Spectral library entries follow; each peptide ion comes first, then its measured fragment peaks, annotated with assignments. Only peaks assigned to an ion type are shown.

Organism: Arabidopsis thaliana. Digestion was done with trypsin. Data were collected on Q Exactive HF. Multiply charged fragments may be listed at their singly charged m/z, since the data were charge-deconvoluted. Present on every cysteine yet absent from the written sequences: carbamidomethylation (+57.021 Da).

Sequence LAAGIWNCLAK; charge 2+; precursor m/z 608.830
86.097 | 10000 immonium L/I; 129.102 | 1279 y1-18; 130.086 | 786 y1-17; 147.113 | 1246 y1; 157.134 | 4320 a2; 159.092 | 616 immonium W; 185.128 | 5938 b2; 218.149 | 735 y2; 242.150 | 1085 internal AGI; 256.165 | 863 b3
285.191 | 925 a4; 313.187 | 1873 b4; 396.194 | 788 y6(2+); 605.310 | 1505 y5; 791.387 | 6096 y6; 904.464 | 586 y7; 961.491 | 2739 y8; 1032.531 | 3619 y9; 1103.552 | 1203 y10
Estimated confidence: very high, 99%

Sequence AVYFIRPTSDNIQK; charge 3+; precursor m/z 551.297
120.081 | 526 immonium F; 129.102 | 842 y1-18; 130.086 | 465 y1-17; 136.076 | 3198 immonium Y; 143.118 | 5122 a2; 147.113 | 811 y1; 171.113 | 1638 b2; 200.139 | 187 internal NI-28; 228.134 | 106 internal NI; 257.161 | 595 y2-18
258.144 | 1163 y2-17; 275.172 | 770 y2; 283.144 | 845 internal YF-28; 311.137 | 417 internal YF; 334.176 | 274 b3; 417.261 | 168 internal FIR; 502.301 | 365 y4; 580.325 | 324 internal YFIR; 651.343 | 257 y11-17(2+); 902.454 | 519 y8
1058.557 | 410 y9; 1171.642 | 2883 y10; 1318.712 | 4729 y11; 1464.756 | 968 y12-17; 1481.774 | 10000 y12; 1580.834 | 307 y13
Estimated confidence: very high, 99%

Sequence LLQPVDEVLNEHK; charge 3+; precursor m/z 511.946
110.072 | 3238 immonium H; 129.102 | 4390 y1-18; 130.086 | 1714 y1-17; 147.113 | 3092 y1; 199.180 | 9536 a2; 227.175 | 3501 b2; 284.171 | 1859 y2; 312.156 | 1126 y5-17(2+); 344.144 | 685 internal VDE; 355.234 | 1178 b3
441.198 | 1113 internal PVDE; 492.241 | 1449 y8(2+); 527.257 | 2070 y4; 541.775 | 1104 y9(2+); 581.293 | 949 y10-18(2+); 640.342 | 4148 y5; 645.328 | 6653 y11-18(2+); 739.406 | 1808 y6; 983.480 | 5081 y8; 1082.536 | 1063 y9
1179.596 | 10000 y10; 1290.637 | 5857 y11-17
Estimated confidence: very high, 99%

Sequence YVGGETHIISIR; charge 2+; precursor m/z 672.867
110.072 | 334 immonium H; 136.076 | 2759 immonium Y; 175.119 | 813 y1; 214.119 | 140 internal VGG; 235.144 | 4438 a2; 244.093 | 171 internal GGE; 263.139 | 1010 b2; 288.203 | 232 y2; 320.160 | 187 b3; 375.235 | 1017 y3
488.319 | 1042 y4; 582.326 | 227 y11-18(2+); 601.404 | 863 y5; 716.339 | 132 a7; 738.463 | 1261 y6; 744.329 | 352 b7; 839.512 | 1410 y7; 857.420 | 357 b8; 968.547 | 278 y8; 970.491 | 278 b9
1025.571 | 1000 y9; 1064.577 | 574 y10-18; 1065.567 | 152 y10-17; 1082.594 | 10000 y10; 1181.663 | 2307 y11
Estimated confidence: very high, 99%

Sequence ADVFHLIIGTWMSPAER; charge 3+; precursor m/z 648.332
159.077 | 293 a2; 159.092 | 6006 immonium W; 175.119 | 1302 y1; 219.080 | 288 internal MS; 236.629 | 1527 y4(2+); 260.140 | 319 internal TW-28; 286.140 | 354 b3; 288.134 | 373 internal TW; 375.198 | 573 y3; 455.228 | 343 y4-17
472.251 | 5000 y4; 542.269 | 644 a5; 559.282 | 10000 y5; 570.268 | 1479 b5; 655.355 | 460 a6; 672.312 | 357 y6-18; 673.300 | 245 y6-17; 683.351 | 3862 b6; 690.323 | 7900 y6; 796.435 | 4202 b7
859.373 | 852 y7-17; 876.403 | 2224 y7; 909.519 | 1991 b8; 966.539 | 1187 b9; 1016.452 | 243 y9-18; 1034.471 | 766 y9; 1049.580 | 1682 b10-18; 1067.587 | 1177 b10; 1235.653 | 1027 b11-18
Estimated confidence: very high, 99%